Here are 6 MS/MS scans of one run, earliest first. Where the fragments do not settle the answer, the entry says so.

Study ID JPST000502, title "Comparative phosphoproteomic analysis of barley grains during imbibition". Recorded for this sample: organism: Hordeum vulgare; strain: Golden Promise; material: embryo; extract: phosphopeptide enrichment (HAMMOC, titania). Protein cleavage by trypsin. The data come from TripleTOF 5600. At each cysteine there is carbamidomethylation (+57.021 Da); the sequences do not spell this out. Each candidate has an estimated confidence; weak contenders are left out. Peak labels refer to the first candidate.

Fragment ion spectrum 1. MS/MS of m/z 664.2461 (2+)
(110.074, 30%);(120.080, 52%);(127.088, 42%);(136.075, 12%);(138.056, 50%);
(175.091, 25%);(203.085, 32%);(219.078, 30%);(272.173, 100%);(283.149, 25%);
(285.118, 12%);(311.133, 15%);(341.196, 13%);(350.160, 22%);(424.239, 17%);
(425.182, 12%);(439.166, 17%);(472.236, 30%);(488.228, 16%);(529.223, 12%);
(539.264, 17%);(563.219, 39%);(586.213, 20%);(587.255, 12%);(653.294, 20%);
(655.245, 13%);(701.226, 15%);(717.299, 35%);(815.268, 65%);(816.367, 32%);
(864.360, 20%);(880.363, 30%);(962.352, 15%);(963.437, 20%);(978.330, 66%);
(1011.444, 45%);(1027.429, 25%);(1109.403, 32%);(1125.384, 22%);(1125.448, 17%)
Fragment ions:
* 120.080 = imm F
* 136.075 = imm Y
* 175.091 = a2
* 203.085 = b2
* 272.173 = y2
* 439.166 = y3
* 488.228 = y4-98
* 701.226 = y5
* 717.299 = y6-98
* 815.268 = y6
* 880.363 = y7-98
* 978.330 = y7
* 1027.429 = y8-98
Call: AMFYNDM[Oxidation]S[Phospho]PR, 0.99
Formula: C53H79N14O20PS2 | Theoretical neutral mass: 1326.4774 Da | Stretches of unproven order: A1-M2, D6-M7, P9-R10

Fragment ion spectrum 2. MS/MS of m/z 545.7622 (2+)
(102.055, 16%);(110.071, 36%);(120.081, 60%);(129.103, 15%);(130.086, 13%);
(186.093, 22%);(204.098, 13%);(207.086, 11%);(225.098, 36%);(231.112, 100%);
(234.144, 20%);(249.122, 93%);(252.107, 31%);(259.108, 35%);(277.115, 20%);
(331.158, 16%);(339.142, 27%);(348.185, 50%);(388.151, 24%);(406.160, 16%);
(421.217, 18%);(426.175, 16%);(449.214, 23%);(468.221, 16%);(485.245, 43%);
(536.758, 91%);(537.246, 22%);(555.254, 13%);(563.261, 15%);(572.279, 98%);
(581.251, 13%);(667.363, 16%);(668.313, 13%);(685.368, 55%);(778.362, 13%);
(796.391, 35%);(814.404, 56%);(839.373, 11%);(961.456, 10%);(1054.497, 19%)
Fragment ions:
* 102.055 = a1
* 110.071 = imm H
* 120.081 = imm F
* 129.103 = y1-18
* 130.086 = y1-17
* 207.086 = int(SH-18)
* 225.098 = int(SH)
* 234.144 = y2
* 249.122 = a2
* 252.107 = int(HN)
* 259.108 = b2-18
* 277.115 = b2
* 331.158 = y3-17
* 339.142 = int(SHN)
* 348.185 = y3
* 388.151 = b3-18
* 406.160 = b3
* 426.175 = int(SHNS)
* 468.221 = y4-17
* 485.245 = y4
* 536.758 = precursor-18^2
* 537.246 = precursor-17^2
* 555.254 = y5-17
* 572.279 = y5
* 667.363 = y6-18
* 685.368 = y6
* 796.391 = y7-18
* 814.404 = y7
* 839.373 = b7-18
* 961.456 = y8
Call: EFELSHNSK, 0.99
Formula: C47H71N13O17 | Theoretical neutral mass: 1089.5091 Da | Stretches of unproven order: S8-K9

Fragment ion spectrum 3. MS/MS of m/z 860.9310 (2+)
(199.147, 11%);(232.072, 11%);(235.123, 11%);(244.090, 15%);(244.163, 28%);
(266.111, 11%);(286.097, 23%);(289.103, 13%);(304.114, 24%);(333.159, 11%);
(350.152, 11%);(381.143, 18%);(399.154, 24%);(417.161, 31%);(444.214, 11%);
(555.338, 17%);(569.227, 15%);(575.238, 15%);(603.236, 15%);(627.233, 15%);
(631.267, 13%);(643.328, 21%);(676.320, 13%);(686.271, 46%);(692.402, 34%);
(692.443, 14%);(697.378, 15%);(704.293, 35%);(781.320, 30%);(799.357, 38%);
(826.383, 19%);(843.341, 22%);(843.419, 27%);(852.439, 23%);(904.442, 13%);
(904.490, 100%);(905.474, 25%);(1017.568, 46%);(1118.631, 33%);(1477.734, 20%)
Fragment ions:
* 244.163 = y2
* 304.114 = int(TSD)
* 399.154 = b4-18
* 417.161 = b4
* 603.236 = b5
* 686.271 = b6-18
* 692.402 = y6
* 704.293 = b6
* 799.357 = b7-18
* 904.490 = y8
* 1017.568 = y9
* 1118.631 = y10
Call: [Acetyl]-ATSDWTLPDHPTLPK, 0.90
Formula: C78H117N19O25 | Theoretical neutral mass: 1719.8468 Da | Stretches of unproven order: A1-D4, P8-D9, H10-L13, P14-K15

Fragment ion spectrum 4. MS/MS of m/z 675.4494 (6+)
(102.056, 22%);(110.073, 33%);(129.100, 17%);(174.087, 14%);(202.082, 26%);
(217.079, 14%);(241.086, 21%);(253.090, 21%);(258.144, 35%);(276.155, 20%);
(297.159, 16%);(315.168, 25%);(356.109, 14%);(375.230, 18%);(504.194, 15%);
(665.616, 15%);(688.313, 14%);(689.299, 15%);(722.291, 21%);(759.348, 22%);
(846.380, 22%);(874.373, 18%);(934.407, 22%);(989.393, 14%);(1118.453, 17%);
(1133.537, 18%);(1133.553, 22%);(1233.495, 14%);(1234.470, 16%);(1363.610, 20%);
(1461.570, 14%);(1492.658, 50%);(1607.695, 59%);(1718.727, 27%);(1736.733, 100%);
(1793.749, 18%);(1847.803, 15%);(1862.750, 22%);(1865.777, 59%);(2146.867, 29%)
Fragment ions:
* 102.056 = imm E
* 110.073 = imm H
* 174.087 = a2
* 202.082 = b2
* 258.144 = y2-18
* 276.155 = y2
* 297.159 = b3-18
* 315.168 = b3
* 375.230 = y3
* 665.616 = b20^3
* 989.393 = b20-17^2
* 1133.553 = y10
* 1363.610 = y12
* 1492.658 = y13
* 1607.695 = y14
* 1718.727 = b17-18
* 1736.733 = b17
* 1793.749 = b18
* 1862.750 = b19-18
* 1865.777 = y16
Call: NSIAGHGHDHDHGQDTGGSNSTEEDEDDAAMREAEVEK, 0.90
Formula: C158H239N53O71S | Theoretical neutral mass: 4046.6441 Da | Stretches of unproven order: N1-S2, A4-G17, S19-N20, S21-T22, A29-E35, E37-K38

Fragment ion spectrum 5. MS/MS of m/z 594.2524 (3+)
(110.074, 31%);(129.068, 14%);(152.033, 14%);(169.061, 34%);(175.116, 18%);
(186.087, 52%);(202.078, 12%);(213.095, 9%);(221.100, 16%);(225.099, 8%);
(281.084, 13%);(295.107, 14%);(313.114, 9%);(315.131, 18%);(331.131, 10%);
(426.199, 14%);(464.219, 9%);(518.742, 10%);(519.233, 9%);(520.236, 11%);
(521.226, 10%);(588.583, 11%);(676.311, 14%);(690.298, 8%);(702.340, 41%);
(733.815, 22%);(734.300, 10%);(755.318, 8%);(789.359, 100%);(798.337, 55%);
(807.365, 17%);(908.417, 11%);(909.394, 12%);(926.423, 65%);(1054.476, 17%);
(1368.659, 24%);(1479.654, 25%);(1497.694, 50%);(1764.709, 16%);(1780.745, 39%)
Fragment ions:
* 110.074 = imm H
* 169.061 = b2-17
* 186.087 = b2
* 225.099 = int(HS)
* 315.131 = b3
* 520.236 = y4
* 588.583 = precursor-17^3
* 690.298 = y11^2
* 702.340 = y6-98
* 733.815 = y12^2
* 798.337 = y13^2
* 926.423 = y8-98
* 1054.476 = y9-98
* 1368.659 = y12-98
* 1497.694 = y13-98
* 1780.745 = precursor
Call: GQESNLQHSLS[Phospho]CNAR, 0.95
Formula: C66H110N25O29PS | Theoretical neutral mass: 1779.7360 Da | Stretches of unproven order: G1-Q2, N5-S11, C12-R15

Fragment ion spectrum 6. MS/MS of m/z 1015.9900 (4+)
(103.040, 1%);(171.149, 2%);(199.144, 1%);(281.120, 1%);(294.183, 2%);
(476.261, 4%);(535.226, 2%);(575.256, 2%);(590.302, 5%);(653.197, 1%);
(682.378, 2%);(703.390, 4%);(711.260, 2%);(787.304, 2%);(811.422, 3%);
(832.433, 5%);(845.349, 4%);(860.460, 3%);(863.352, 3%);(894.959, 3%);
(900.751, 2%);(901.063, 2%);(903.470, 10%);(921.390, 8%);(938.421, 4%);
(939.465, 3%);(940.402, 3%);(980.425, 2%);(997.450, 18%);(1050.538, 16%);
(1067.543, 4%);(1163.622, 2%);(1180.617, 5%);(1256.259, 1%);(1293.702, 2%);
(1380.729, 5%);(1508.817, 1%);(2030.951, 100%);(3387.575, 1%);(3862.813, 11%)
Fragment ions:
* 171.149 = a2
* 199.144 = b2
* 294.183 = int(VPP)
* 476.261 = y4
* 575.256 = int(PPGGEH)
* 590.302 = y5
* 703.390 = y6
* 832.433 = y7
* 903.470 = y8
* 1050.538 = y9
* 1163.622 = y10
* 3862.813 = y36
Call: VVPPGGEHPGAGNIKLS[Phospho]PGHQENTESNNLFAELNPFGR, 0.40 or VVPPGGEHPGAGNIKLSPGHQENTES[Phospho]NNLFAELNPFGR, 0.10 or VVPPGGEHPGAGNIKLSPGHQENT[Phospho]ESNNLFAELNPFGR, 0.05